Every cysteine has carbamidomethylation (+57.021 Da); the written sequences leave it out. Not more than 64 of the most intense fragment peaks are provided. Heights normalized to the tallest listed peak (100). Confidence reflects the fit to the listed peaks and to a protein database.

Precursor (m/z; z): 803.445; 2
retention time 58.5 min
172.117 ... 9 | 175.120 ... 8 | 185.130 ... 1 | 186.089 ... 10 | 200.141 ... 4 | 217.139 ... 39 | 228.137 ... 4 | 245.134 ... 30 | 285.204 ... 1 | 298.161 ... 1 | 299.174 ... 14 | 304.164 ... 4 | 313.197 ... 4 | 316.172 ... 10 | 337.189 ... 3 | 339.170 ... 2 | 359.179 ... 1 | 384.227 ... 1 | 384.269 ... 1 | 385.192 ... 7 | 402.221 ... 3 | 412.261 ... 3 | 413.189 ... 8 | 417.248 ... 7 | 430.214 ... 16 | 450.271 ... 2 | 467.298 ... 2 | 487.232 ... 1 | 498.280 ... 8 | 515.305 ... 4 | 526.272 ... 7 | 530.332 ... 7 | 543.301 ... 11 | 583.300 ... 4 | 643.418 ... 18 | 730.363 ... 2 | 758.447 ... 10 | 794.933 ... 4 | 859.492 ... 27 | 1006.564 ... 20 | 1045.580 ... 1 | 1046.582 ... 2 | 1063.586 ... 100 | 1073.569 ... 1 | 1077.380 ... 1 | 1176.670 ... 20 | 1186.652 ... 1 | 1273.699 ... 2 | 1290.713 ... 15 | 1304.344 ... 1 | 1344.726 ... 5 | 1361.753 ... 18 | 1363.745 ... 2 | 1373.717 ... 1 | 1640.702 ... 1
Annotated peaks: y1 (175.120), y2 (304.164), y3 (417.248), y4 (530.332), y5 (643.418), y6 (758.447), y7 (859.492), y8 (1006.564), y9 (1063.586), y10 (1176.670), y11 (1290.713), y12 (1361.753), b2 (245.134), b3 (316.172), b4 (430.214), b5 (543.301), y9-H2O (1045.580), y11-NH3 (1273.699), y12-NH3 (1344.726), b3-H2O (298.161), b4-NH3 (413.189), b5-NH3 (526.272), b6-NH3 (583.300), b7-NH3 (730.363), a2 (217.139), a4 (402.221), a5 (515.305), parent-NH3++ (794.933), internal LA (185.130), internal AN (186.089), internal NL-CO (200.141), internal NL (228.137), internal LAN (299.174), internal LANL (412.261)
Possible peptides: {"MLANLGFTDILLER": "very strong, 99%"}
Modified residues: none
Molecular formula: C72H120N18O21S
Matched intensity: 89%
Bonds covered: 12 of 13
Protein match: Glutamate receptor 3 (GRIA3, P42263)
Measured neutral mass: 1604.875 Da

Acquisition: The sample was taken from Homo sapiens. The fragments were produced by HCD.